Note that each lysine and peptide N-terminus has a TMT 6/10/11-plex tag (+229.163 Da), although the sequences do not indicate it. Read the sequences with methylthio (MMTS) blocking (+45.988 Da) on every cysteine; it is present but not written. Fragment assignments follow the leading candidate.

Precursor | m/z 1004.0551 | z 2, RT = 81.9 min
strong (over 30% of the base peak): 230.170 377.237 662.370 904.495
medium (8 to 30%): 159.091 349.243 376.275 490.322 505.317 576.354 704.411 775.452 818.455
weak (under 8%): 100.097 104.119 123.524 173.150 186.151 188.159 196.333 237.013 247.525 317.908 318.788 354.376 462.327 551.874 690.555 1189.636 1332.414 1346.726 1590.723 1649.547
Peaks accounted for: 230.170: cleaved tag; 662.370: b4; 904.495: b6; 377.237: b1; 376.275: y1; 576.354: y3; 490.322: b2; 505.317: y2; 349.243: a1; 775.452: b5; 704.411: y4; 159.091: Imm-W; 818.455: y5; 1189.636: b8; 462.327: a2
Suggested sequence: FLGDIEVWNQAEK
How sure: 99%
Modifications: only the fixed ones; Molecular formula: C87[13C]8H145N19[15N]2O26; Mass error: +3.9 ppm

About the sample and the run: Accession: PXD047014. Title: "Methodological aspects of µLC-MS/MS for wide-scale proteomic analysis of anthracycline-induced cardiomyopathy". The sample under study is from Oryctolagus cuniculus. Experimental condition: strain: New Zealand White; material: left ventricular myocardium; tmt channels: daunorubicin-treated and saline control, 3 animals each. The sample was digested using trypsin. The measurements used Q Exactive as the mass spectrometer and HCD for fragmentation.